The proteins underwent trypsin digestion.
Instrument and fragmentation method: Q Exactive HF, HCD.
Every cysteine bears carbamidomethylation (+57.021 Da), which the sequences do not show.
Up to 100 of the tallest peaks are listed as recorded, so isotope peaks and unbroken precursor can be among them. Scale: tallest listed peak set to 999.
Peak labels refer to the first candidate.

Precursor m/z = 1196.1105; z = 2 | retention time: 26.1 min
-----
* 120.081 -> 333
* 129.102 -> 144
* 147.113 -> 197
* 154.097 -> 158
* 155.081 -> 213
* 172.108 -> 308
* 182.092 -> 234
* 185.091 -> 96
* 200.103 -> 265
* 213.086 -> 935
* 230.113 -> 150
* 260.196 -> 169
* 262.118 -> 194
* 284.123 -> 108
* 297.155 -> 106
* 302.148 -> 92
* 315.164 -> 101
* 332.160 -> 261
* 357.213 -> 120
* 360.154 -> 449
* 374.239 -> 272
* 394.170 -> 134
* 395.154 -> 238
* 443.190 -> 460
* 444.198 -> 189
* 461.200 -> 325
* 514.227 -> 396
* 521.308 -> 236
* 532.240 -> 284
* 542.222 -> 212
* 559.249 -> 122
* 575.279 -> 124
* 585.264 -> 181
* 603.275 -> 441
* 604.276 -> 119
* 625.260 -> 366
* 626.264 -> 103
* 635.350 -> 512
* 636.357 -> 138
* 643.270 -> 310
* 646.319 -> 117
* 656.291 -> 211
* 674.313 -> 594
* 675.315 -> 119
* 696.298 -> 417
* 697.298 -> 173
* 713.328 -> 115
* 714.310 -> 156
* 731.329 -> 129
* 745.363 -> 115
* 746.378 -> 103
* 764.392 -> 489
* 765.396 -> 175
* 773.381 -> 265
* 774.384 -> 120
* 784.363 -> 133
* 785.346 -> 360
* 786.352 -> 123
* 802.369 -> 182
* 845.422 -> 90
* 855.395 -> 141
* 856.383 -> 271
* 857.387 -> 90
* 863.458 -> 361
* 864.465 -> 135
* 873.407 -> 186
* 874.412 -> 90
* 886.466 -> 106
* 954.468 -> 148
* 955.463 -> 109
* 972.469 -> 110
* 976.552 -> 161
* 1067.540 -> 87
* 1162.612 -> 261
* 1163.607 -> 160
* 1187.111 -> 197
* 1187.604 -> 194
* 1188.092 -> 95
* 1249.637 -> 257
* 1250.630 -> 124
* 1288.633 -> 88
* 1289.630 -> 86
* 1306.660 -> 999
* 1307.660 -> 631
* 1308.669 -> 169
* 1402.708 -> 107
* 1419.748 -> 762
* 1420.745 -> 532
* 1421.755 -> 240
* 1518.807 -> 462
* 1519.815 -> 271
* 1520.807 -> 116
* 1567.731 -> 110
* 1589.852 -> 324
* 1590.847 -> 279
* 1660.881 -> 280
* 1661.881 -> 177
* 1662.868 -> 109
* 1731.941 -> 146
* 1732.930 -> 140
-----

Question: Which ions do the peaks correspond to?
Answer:
y1	147.113
y2	260.196
y3	374.239
y4	521.308
y5	635.350
y6	764.392
y7	863.458
y8	976.552
y10	1162.612
y11	1249.637
y12	1306.660
y13	1419.748
y14	1518.807
y15	1589.852
y16	1660.881
y17	1731.941
b2	200.103
b3	297.155
b5	559.249
b7	731.329
b8	802.369
b9	873.407
b10	972.469
y1-18	129.102
y3-17	357.213
y6-18	746.378
y13-17	1402.708
b2-18	182.092
b4-18	394.170
b4-17	395.154
b5-17	542.222
b6-17	643.270
b7-18	713.328
b7-17	714.310
b8-18	784.363
b8-17	785.346
b9-18	855.395
b9-17	856.383
b10-18	954.468
b11-18	1067.540
a2	172.108
precursor-18(2+)	1187.111
PD-28 internal	185.091
PD internal	213.086
NF internal	262.118
APD internal	284.123
TAAA internal	315.164
PDF internal	360.154
PDFT internal	461.200
PDFTA internal	532.240
PDFTAA internal	603.275
immonium F	120.081
PDFTAA internal iso1	604.276
y5 iso1	636.357
y6 iso1	765.396
b8-17 iso1	786.352
b9-17 iso1	857.387
y7 iso1	864.465
b9 iso1	874.412
b10-18 iso1	955.463
y10 iso1	1163.607
precursor-18(2+) iso1	1187.604
y11 iso1	1250.630
y12 iso1	1307.660
y12 iso2	1308.669
y13 iso1	1420.745
y13 iso2	1421.755
y14 iso1	1519.815
y14 iso2	1520.807
y15 iso1	1590.847
y16 iso1	1661.881
y17 iso1	1732.930

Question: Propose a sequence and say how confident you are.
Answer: QAPDFTAAAVLGSGEIVENFNLK
How sure: 99%
Other candidates: none close